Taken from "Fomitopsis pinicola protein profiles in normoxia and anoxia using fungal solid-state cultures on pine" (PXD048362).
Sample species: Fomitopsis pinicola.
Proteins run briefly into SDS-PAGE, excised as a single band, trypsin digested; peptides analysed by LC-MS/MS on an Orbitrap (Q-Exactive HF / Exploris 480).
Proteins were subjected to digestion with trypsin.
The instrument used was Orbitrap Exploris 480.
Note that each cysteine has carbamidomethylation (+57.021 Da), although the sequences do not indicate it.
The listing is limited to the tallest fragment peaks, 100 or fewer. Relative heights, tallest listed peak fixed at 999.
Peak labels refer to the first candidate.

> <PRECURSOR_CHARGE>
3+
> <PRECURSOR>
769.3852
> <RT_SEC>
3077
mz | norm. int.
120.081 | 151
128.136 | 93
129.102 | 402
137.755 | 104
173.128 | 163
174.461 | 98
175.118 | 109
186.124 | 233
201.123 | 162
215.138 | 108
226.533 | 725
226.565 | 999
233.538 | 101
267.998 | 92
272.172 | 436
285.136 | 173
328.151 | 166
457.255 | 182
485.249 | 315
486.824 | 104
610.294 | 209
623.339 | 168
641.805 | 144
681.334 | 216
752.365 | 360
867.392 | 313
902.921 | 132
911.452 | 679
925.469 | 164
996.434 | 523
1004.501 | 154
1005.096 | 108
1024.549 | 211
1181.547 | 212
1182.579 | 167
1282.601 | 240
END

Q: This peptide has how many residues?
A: 21 residues in total.

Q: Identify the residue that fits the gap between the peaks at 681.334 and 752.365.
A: Gap of 71.031 observed, consistent with residue mass 71.037 for alanine (A).

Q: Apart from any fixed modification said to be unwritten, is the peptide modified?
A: No, nothing to report.

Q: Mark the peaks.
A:
120.081	immonium F
173.128	a2+
175.118	y1+
186.124	GK internal
201.123	b2+
215.138	TL internal
285.136	FH internal
328.151	PET internal
457.255	a4+
485.249	b4+
610.294	y5+
641.805	y12++
681.334	y6+
752.365	y7+
867.392	y8+
911.452	y17++
925.469	b8+
996.434	y9+
1024.549	b9+
1181.547	y11+
1282.601	y12+

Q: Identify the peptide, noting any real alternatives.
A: SLFHPETLVTGKEDAASNYAR
Match confidence: almost certain

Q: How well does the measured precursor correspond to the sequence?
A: m/z calculated: 769.3852. Resulting error: 0.0 ppm.

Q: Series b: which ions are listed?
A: b2, b4, b8 and b9.

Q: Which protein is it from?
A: Tubulin alpha chain (DAEQUDRAFT_722701, A0A165SVD7, Daedalea quercina), residues 84 to 104 (other genes whose proteins hold it: 1).

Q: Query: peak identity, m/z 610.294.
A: m/z 610.294: y5+, the last 5 residues (SNYAR), charge 1+.